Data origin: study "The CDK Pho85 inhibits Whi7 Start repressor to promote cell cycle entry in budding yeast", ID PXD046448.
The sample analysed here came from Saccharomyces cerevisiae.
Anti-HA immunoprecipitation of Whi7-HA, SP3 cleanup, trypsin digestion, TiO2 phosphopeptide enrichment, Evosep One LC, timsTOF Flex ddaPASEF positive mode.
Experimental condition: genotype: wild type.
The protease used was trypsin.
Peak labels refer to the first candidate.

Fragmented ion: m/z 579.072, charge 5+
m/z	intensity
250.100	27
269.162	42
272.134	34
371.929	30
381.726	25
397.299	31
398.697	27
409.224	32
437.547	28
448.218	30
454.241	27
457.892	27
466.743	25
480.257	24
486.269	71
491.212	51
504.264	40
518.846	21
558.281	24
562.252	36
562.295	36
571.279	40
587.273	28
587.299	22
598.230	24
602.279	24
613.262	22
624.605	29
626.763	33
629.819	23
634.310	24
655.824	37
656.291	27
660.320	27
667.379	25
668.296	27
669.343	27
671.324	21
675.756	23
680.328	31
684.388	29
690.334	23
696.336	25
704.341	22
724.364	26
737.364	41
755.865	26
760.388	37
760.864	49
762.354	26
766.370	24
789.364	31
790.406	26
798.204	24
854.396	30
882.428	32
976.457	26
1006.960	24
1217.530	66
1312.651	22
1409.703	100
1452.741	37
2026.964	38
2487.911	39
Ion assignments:
| m/z | ion |
|---|---|
| 486.27 | y4+ |
| 737.36 | y6+ |
| 587.30 | y10++ |
| 655.82 | y11++ |
| 437.55 | y11+++ |
| 1409.70 | y12+ |
| 696.34 | y12-H2O++ |
Hits:
- NWVERNSYSC[Carbamidomethyl]SVVHEGLHNHHTTK (60%)
Precursor neutral mass: 2890.324 Da